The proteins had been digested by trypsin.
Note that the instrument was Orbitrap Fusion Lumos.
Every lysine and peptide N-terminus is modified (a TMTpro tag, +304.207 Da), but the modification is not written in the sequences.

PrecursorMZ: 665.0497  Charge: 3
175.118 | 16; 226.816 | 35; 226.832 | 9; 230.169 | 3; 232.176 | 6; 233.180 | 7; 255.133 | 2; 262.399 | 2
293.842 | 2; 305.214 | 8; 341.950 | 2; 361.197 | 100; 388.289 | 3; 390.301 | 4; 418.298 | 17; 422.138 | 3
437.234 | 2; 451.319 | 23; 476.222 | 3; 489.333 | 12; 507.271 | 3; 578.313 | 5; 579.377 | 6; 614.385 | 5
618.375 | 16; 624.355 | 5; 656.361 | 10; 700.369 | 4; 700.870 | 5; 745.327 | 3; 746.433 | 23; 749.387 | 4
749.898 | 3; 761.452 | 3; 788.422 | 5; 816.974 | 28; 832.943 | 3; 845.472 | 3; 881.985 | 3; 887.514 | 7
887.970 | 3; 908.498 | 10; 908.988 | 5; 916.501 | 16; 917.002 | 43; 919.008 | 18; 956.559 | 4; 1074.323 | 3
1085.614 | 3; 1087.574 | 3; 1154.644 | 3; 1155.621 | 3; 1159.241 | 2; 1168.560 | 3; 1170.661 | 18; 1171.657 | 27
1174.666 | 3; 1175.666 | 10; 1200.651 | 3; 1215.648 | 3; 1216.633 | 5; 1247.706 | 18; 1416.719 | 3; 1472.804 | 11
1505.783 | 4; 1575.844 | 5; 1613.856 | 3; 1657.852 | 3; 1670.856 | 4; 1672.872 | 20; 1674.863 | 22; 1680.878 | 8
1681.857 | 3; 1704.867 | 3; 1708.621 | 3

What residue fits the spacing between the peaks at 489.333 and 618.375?
gap=129.042; residue=glutamate (E); residue mass=129.043

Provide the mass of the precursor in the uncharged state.
In daltons, 1992.127, from (m/z − 1.00728) × 3.

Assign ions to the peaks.
y1+ = 175.118, y2+ = 361.197, y3+ = 476.222, y7+ = 1247.706, y7++ = 624.355, y10+ = 1575.844, y10++ = 788.422, b1+ = 418.298, b2+ = 489.333, b3+ = 618.375, b4+ = 746.433, b7+ = 1085.614, b9++ = 816.974, a1+ = 390.301, internal PIEKD = 887.514, cleaved tag = 305.214

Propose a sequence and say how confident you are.
* LAEQPIEKDWR, probability 0.99

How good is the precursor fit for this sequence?
The computed m/z is 665.0503; the error is therefore -0.8 ppm.

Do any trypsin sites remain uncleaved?
Number missed: 1, directly after K8.